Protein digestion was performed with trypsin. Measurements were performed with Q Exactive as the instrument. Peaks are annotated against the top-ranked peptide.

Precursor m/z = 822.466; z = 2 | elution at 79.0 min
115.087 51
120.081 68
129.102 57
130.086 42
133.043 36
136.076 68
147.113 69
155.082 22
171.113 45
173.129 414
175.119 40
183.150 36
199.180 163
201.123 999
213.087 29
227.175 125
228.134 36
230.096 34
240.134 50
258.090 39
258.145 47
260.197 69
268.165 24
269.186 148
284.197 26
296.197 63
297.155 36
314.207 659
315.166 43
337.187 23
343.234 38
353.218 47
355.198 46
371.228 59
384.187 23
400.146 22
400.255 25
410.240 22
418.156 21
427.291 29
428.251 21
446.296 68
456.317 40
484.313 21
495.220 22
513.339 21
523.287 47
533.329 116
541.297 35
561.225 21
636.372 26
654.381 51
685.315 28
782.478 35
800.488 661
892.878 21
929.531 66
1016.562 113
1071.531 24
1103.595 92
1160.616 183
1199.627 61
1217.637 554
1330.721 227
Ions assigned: {"y_1-H2O": 129.102, "y_1-NH3": 130.086, "y_1": 147.113, "internal PG": 155.082, "internal LG": 171.113, "a_2": 173.129, "internal LI-CO": 199.180, "b_2": 201.123, "internal LI": 227.175, "internal LGG": 228.134, "internal GLS-H2O": 240.134, "internal GLS": 258.145, "y_2": 260.197, "internal PGL": 268.165, "internal ILG": 284.197, "b_3-H2O": 296.197, "b_3": 314.207, "internal LGGS": 315.166, "internal PGLS": 355.198, "b_4": 427.291, "y_4": 446.296, "a_5": 456.317, "b_5": 484.313, "y_5": 533.329, "internal PGLSSV": 541.297, "y_8-H2O": 782.478, "y_8": 800.488, "y_9": 929.531, "y_10": 1016.562, "y_11": 1103.595, "y_12": 1160.616, "y_13-H2O": 1199.627, "y_13": 1217.637, "y_14": 1330.721}
Best hit: SLILGGSSEPGLSSVIK (confidence 99%)
Modifications: none
Formula: C72H126N18O25
Calculated mass: 1642.9142 Da
Explained intensity: 82%
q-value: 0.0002
Precursor neutral mass: 1642.917 Da
Order not shown by the fragments: S1-L2, P10-L12, S14-V15